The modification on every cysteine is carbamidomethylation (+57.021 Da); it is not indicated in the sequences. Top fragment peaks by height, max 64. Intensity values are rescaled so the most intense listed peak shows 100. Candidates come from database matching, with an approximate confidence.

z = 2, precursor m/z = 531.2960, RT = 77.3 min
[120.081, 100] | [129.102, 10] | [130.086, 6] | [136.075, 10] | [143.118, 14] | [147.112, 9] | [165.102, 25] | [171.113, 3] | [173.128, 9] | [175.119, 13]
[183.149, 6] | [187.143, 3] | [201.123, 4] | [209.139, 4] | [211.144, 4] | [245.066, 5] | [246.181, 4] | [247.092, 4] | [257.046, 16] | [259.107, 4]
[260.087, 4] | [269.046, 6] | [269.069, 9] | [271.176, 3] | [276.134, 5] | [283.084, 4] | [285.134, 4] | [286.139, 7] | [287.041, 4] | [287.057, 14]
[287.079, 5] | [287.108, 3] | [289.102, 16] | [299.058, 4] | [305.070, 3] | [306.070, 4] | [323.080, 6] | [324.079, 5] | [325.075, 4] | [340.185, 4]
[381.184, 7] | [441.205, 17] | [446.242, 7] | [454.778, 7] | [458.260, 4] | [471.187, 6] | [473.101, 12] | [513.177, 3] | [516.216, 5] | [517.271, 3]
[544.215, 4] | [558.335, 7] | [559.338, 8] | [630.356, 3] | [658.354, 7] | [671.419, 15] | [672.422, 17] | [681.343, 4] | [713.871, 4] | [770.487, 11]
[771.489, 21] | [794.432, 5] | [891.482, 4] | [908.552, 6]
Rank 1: GIPLEYLEK
Confidence: moderate, 65%
Could also be: another sequence or form (very weak, 35%)
Neutral mass: 1060.577 Da
Ions assigned:
ion	m/z
y1	147.112
y5	681.343
y6	794.432
y7	891.482
y7^2+	446.242
b2	171.113
y1-18	129.102
y1-17	130.086
a2	143.118
imm Y	136.075

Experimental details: Species of origin: Homo sapiens. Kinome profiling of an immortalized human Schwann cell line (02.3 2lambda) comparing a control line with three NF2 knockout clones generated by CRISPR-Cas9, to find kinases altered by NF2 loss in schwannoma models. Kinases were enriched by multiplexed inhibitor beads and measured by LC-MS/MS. Experimental condition: strain: hTERT ipn02.3 2lambda Schwann cell line; material: cultured Schwann cells; genotype: NF2 knockout; clone: NF2 knockout clone 3; medium: DMEM with 10% fetal bovine serum; extract: multiplexed kinase inhibitor bead (MIB) enrichment. Proteolysis was carried out with trypsin. Tandem mass spectra were obtained on Q Exactive HF by means of HCD fragmentation.